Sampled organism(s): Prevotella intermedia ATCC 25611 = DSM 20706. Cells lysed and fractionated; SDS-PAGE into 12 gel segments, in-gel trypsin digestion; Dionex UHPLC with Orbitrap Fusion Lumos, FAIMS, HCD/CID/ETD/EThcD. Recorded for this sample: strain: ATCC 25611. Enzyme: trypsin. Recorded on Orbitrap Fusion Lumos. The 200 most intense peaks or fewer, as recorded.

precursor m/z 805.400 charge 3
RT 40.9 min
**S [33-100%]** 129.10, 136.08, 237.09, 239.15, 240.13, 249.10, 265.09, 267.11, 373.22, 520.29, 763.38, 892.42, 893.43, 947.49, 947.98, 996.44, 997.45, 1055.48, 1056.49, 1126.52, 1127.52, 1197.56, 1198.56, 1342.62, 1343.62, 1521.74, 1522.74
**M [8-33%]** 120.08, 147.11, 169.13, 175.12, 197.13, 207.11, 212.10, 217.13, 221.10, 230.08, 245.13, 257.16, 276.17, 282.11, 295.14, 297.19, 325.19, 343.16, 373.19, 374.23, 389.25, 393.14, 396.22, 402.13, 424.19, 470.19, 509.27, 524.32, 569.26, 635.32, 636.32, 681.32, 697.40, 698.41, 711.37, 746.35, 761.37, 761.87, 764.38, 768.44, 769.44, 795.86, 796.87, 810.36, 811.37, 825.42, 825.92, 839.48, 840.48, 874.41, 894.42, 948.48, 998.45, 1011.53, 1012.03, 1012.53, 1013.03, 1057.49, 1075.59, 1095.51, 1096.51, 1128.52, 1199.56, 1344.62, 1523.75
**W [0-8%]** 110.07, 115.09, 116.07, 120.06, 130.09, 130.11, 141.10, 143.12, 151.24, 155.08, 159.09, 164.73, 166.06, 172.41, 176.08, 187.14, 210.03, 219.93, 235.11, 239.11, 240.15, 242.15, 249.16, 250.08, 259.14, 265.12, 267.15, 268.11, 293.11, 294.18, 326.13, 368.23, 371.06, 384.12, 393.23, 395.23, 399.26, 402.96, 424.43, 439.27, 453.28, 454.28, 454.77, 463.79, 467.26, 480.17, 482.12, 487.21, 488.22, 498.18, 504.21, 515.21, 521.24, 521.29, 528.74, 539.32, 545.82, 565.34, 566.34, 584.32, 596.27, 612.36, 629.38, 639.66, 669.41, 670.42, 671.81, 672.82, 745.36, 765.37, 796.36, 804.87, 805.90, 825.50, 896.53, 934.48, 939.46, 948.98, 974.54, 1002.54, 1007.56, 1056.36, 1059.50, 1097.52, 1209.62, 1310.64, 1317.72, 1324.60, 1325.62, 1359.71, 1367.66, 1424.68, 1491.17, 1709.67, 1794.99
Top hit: C[Trioxidation]IQKPFKPGGIAAYEQDMLTR
Conf.: highly likely, 85%
Bonds covered: 18 of 20; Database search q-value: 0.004; Residues whose order the peaks leave open: C1-I2, P5-F6
Identified fragments: 175.12 -> y1 | 276.17 -> y2 | 389.25 -> y3 | 520.29 -> y4 | 635.32 -> y5 | 763.38 -> y6 | 892.42 -> y7 | 1055.48 -> y8 | 1126.52 -> y9 | 1197.56 -> y10 | 1310.64 -> y11 | 1367.66 -> y12 | 1424.68 -> y13 | 1521.74 -> y14 | 761.37 -> y14^2 | 825.42 -> y15^2 | 947.49 -> y17^2 | 1011.53 -> y18^2 | 265.09 -> b2 | 393.14 -> b3 | 521.24 -> b4 | 1359.71 -> b13 | 259.14 -> y2-NH3 | 746.35 -> y6-NH3 | 373.19 -> y6-H2O^2 | 874.41 -> y7-H2O | 504.21 -> b4-NH3 | 237.09 -> a2 | 155.08 -> int. PG | 207.11 -> int. AY-CO | 212.10 -> int. PGG | 217.13 -> int. PF-CO | 235.11 -> int. AY | 242.15 -> int. IQ | 245.13 -> int. PF | 257.16 -> int. QK | 265.12 -> int. YE-CO | 293.11 -> int. YE | 325.19 -> int. PGGI | 373.22 -> int. KPF | 396.22 -> int. PGGIA | 467.26 -> int. PGGIAA | 488.22 -> int. QDML | 584.32 -> int. PFKPGG | 120.08 -> immonium F | 136.08 -> immonium Y | 374.23 -> int. KPF 13C | 521.29 -> y4 13C | 636.32 -> y5 13C | 761.87 -> y14^2 13C | 764.38 -> y6 13C | 825.92 -> y15^2 13C | 893.43 -> y7 13C | 894.42 -> y7 13C2 | 947.98 -> y17^2 13C | 948.48 -> y17^2 13C2 | 1012.03 -> y18^2 13C | 1012.53 -> y18^2 13C2 | 1013.03 -> y18^2 13C3 | 1056.49 -> y8 13C | 1057.49 -> y8 13C2 | 1127.52 -> y9 13C | 1128.52 -> y9 13C2 | 1198.56 -> y10 13C | 1199.56 -> y10 13C2 | 1522.74 -> y14 13C | 1523.75 -> y14 13C2